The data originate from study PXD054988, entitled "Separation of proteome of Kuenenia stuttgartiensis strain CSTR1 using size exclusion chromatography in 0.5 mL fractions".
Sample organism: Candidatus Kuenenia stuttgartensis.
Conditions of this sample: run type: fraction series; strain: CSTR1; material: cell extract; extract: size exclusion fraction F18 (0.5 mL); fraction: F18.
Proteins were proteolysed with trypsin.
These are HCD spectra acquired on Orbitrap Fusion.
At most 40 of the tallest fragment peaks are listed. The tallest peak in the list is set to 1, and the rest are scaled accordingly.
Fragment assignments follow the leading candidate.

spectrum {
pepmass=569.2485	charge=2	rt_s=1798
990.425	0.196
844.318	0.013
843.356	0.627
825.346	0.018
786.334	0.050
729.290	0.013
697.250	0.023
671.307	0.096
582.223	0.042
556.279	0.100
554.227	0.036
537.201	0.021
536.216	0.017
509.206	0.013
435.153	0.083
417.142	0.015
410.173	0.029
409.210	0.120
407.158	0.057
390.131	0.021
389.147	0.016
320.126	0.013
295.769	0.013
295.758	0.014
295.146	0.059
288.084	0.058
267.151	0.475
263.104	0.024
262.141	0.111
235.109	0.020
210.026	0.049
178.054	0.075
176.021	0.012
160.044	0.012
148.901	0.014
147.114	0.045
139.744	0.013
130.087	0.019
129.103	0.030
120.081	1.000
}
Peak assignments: y1 = 147.114, y2 = 262.141, y3 = 409.210, y4 = 556.279, y5 = 671.307, y6 = 786.334, y7 = 843.356, y8 = 990.425, b2 = 295.146, b5 = 582.223, b6 = 729.290, y1-H2O = 129.103, y1-NH3 = 130.087, y7-H2O = 825.346, a2 = 267.151, a5 = 554.227, DF-CO internal = 235.109, DF internal = 263.104, GDD internal = 288.084, FGD internal = 320.126, DFF internal = 410.173, FGDD internal = 435.153, imm F = 120.081
Likeliest peptide: FFGDDFFDK
Probability: 0.99
Elemental formula: C56H68N10O16
Theoretical neutral mass: 1136.4815 Da
Precursor error: +0.9 ppm
Matched intensity: 89%
Bonds covered: 8 of 8
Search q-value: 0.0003
Protein match: Probable periplasmic serine endoprotease DegP-like (degP, Q1Q2D9)
Protein positions: 109-117
Organism: Kuenenia stuttgartiensis
Measured neutral mass: 1136.482 Da
Residues the ladder does not order: none